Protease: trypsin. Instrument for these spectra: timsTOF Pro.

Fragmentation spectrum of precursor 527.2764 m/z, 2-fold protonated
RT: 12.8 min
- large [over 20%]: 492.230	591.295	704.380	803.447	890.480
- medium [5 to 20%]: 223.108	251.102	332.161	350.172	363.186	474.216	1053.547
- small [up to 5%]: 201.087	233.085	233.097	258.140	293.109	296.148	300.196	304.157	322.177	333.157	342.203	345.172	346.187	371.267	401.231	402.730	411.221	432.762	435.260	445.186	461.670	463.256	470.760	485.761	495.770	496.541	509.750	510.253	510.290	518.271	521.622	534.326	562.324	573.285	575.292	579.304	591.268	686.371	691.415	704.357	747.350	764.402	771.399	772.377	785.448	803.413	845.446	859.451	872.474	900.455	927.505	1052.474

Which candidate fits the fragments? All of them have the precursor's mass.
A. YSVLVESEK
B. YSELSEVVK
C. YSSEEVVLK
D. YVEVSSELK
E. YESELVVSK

A, which is YSVLVESEK. b and y ions matched: 11 for A, 3 for B, 3 for C, 1 for D and 2 for E.

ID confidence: high
Peak identities:
ion	m/z
a2	223.108
b2	251.102
y2-H2O	258.140
y5 2+	296.148
a3	322.177
b3-H2O	332.161
internal LVE	342.203
y3-H2O	345.172
b3	350.172
y3	363.186
a4	435.260
b4	463.256
y4-H2O	474.216
y4	492.230
precursor-H2O 2+	518.271
a5	534.326
b5	562.324
y5-H2O	573.285
y5	591.295
y6-H2O	686.371
y6	704.380
y7-H2O	785.448
y7	803.447
y8-H2O	872.474
y8	890.480
precursor	1053.547